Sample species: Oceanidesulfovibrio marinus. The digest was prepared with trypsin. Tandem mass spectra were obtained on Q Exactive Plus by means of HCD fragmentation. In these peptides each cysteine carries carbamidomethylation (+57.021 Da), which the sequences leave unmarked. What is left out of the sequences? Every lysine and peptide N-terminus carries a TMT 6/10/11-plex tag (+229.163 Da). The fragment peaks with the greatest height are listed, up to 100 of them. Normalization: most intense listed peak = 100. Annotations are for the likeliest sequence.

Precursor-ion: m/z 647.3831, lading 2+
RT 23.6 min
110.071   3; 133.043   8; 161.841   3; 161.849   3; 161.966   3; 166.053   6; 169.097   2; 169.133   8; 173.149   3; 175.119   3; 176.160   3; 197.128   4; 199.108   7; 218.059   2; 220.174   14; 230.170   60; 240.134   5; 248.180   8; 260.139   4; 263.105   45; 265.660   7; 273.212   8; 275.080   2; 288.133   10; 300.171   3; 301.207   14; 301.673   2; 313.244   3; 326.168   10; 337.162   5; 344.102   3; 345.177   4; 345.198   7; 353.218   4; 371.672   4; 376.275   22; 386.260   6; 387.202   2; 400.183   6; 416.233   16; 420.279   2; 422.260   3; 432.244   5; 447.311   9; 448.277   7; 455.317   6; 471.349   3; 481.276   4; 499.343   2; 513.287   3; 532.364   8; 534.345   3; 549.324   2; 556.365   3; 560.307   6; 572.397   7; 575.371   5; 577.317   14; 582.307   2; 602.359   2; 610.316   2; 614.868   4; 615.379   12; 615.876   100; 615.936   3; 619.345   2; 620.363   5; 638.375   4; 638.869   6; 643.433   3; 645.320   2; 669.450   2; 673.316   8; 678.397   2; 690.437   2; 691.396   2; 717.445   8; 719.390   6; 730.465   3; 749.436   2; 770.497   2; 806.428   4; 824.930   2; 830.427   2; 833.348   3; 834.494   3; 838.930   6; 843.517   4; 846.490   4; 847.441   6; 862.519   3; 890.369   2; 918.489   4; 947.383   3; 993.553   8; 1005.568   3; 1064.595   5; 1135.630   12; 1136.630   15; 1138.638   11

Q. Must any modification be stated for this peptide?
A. No, none.

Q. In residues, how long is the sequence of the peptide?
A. It has 8 residues.

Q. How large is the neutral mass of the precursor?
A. 1292.752 Da = 2 × (m/z − 1.00728).

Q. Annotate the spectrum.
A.
376.275 y1
447.311 y2
575.371 y3
717.445 y5
846.490 y6
993.553 y7
301.207 b1
448.277 b2
577.317 b3
719.390 b5
847.441 b6
918.489 b7
830.427 b6-NH3
273.212 a1
420.279 a2
549.324 a3
691.396 a5
638.375 parent-H2O++
638.869 parent-NH3++
230.170 intact tag

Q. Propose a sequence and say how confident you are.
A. AFEAAQAK
How sure: very high

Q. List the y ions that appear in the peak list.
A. y1, y2, y3, y5, y6 and y7.

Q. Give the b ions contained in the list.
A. b1, b2, b3, b5, b6 and b7.